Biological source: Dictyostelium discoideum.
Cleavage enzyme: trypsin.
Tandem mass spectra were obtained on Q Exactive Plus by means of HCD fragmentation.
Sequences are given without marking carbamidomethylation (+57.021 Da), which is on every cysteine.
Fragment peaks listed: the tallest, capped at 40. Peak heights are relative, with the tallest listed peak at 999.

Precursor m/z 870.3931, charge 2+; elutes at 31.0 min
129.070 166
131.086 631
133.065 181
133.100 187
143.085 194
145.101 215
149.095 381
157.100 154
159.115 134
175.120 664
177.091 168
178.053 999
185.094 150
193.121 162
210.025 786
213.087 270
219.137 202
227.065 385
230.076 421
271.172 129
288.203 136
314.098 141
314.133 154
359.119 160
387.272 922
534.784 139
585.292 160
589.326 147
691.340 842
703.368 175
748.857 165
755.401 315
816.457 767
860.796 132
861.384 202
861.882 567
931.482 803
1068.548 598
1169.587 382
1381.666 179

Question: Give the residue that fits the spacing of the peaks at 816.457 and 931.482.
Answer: The separation is 115.025, consistent with aspartate (D) at residue mass 115.027.

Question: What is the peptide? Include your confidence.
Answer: [Acetyl]-SDNPDTHDLNSDVLR - 99%

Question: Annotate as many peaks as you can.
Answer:
m/z 175.120: y1
m/z 213.087: PD internal
m/z 227.065: b2-H2O
m/z 230.076: DN internal
m/z 271.172: y2-NH3
m/z 288.203: y2
m/z 314.133: PDT internal
m/z 359.119: b3
m/z 387.272: y3
m/z 585.292: y10++
m/z 589.326: y5
m/z 691.340: y12++
m/z 703.368: y6
m/z 816.457: y7
m/z 861.384: precursor-H2O++
m/z 861.882: precursor-NH3++
m/z 931.482: y8
m/z 1068.548: y9
m/z 1169.587: y10
m/z 1381.666: y12

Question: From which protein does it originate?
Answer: Elongin-C (tceb1, Q54Q05), residues 2 to 16.

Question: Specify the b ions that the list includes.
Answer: b3.

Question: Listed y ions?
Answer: y1, y2, y3, y5, y6, y7, y8, y9, y10 and y12.

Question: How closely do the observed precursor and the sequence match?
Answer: The error is -2.4 ppm, given a calculated m/z of 870.3952.